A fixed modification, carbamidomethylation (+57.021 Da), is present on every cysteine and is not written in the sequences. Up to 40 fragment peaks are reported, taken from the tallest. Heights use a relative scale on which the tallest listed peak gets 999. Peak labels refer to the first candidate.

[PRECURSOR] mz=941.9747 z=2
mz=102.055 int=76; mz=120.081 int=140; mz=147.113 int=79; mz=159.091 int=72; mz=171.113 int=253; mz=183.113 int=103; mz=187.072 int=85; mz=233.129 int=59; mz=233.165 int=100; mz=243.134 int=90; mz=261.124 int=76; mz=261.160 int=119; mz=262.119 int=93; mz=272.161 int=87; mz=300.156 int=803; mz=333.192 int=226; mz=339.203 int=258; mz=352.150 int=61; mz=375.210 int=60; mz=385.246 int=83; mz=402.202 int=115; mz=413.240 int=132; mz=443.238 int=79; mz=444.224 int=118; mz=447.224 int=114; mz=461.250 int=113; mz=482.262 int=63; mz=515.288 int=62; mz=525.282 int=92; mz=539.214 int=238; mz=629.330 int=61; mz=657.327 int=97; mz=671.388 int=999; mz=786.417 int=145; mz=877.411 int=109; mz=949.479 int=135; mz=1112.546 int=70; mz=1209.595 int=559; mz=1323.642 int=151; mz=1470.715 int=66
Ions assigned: 102.06 (imm. E), 120.08 (imm. F), 147.11 (y1), 159.09 (imm. W), 171.11 (b2), 187.07 (GE internal), 233.13 (PY-CO internal), 233.17 (LF-CO internal), 243.13 (EL internal), 261.12 (PY internal), 261.16 (LF internal), 262.12 (FN internal), 272.16 (a3), 300.16 (b3), 333.19 (y2), 339.20 (PLQ internal), 385.25 (a4), 413.24 (b4), 443.24 (y3-H2O), 444.22 (y3-NH3), 447.22 (GELF internal), 461.25 (y3), 525.28 (PLQW internal), 539.21 (PYYD internal), 657.33 (b6-NH3), 671.39 (y5), 786.42 (y6), 949.48 (y7), 1112.55 (y8), 1209.60 (y9), 1323.64 (y10), 1470.72 (y11)
Best hit: LGELFNPYYDPLQWK - 99%
Mods: none; Molecular formula: C92H127N19O24; Share of listed intensity explained: 90%; Organism: Homo sapiens; Measured neutral mass: 1881.935 Da

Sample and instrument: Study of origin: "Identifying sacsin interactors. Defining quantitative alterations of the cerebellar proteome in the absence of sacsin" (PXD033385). The study covers Homo sapiens and Mus musculus. Sample conditions: strain: SH-SY5Y; material: SH-SY5Y cells differentiated into neurons; genotype: wild type; treatment: anti-sacsin immunoprecipitation; extract: sacsin immunoprecipitation eluate; method: Q Exactive HF. Digested with trypsin. Acquired with HCD fragmentation.